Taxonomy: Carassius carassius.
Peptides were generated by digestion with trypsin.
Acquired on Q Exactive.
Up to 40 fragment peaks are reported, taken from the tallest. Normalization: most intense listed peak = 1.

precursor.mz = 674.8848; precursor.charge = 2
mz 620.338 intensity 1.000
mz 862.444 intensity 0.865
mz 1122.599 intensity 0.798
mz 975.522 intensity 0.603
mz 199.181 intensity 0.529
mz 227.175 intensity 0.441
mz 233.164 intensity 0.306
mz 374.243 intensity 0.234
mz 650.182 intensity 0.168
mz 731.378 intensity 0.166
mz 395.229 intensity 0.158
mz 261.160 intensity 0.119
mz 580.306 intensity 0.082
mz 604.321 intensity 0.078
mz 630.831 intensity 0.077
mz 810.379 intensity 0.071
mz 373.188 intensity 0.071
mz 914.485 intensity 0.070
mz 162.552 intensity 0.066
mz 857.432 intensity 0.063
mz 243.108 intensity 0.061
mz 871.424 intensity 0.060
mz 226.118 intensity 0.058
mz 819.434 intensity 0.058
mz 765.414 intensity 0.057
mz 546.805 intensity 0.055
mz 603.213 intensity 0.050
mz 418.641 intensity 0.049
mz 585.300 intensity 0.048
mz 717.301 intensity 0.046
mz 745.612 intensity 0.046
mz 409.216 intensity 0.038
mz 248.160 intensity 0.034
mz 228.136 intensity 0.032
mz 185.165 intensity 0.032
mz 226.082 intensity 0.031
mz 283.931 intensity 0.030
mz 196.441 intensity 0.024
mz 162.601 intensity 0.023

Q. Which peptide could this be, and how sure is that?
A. {"LIFINQPQFTK": 0.99}

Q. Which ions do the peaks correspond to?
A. {"y2": 248.160, "y3": 395.229, "y5": 620.338, "y7": 862.444, "y8": 975.522, "y9": 1122.599, "b2": 227.175, "b3": 374.243, "y6-17": 731.378, "a2": 199.181, "int. QP": 226.118, "int. IN": 228.136, "int. IF-28": 233.164, "int. NQ": 243.108, "int. IF": 261.160, "int. PQF": 373.188}